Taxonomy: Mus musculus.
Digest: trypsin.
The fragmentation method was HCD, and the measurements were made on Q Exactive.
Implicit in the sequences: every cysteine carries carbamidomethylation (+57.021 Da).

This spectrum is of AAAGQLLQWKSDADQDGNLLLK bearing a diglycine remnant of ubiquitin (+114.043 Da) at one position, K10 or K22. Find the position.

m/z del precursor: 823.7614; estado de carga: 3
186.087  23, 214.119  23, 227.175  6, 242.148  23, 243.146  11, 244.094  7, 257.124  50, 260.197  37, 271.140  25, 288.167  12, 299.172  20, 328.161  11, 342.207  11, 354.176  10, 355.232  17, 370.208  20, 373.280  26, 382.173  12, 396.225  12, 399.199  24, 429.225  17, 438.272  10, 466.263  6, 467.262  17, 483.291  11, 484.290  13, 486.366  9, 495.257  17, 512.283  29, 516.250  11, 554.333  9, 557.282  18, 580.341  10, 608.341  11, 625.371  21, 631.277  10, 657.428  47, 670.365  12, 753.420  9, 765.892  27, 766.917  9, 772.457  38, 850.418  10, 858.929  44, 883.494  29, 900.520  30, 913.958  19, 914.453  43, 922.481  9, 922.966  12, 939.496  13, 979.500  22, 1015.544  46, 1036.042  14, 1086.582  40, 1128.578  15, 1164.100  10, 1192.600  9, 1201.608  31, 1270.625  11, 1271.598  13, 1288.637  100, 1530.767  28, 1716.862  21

Take y6 at 657.428, y9 at 1015.544 and y12 at 1288.637: this evidence fits K10 and not K22. Answer: K10 (AAAGQLLQWK(gg)SDADQDGNLLLK).

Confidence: 0.99
Labelled peaks:
186.087: internal GQ
214.119: b3
227.175: internal LL
242.148: internal QL
243.146: a4
244.094: internal DQ
257.124: internal AGQ
260.197: y2
271.140: b4
299.172: internal GQL
328.161: internal AAGQ
355.232: internal QLL
370.208: internal AGQL
373.280: y3
382.173: b5-NH3
399.199: b5
429.225: internal WK(gg)
483.291: internal QLLQ
484.290: a6
486.366: y4
495.257: b6-NH3
512.283: b6
557.282: internal QWK(gg)
608.341: b7-NH3
625.371: b7
657.428: y6
670.365: internal LQWK(gg)
753.420: b8
765.892: y13 2+
772.457: y7
850.418: y14-NH3 2+
858.929: y14 2+
883.494: y8-NH3
900.520: y8
913.958: y15-H2O 2+
914.453: y15-NH3 2+
922.481: b9-NH3
922.966: y15 2+
939.496: b9
979.500: y16 2+
1015.544: y9
1036.042: y17 2+
1086.582: y10
1128.578: y19 2+
1164.100: y20 2+
1201.608: y11
1270.625: y12-H2O
1271.598: y12-NH3
1288.637: y12
1530.767: y13
1716.862: y14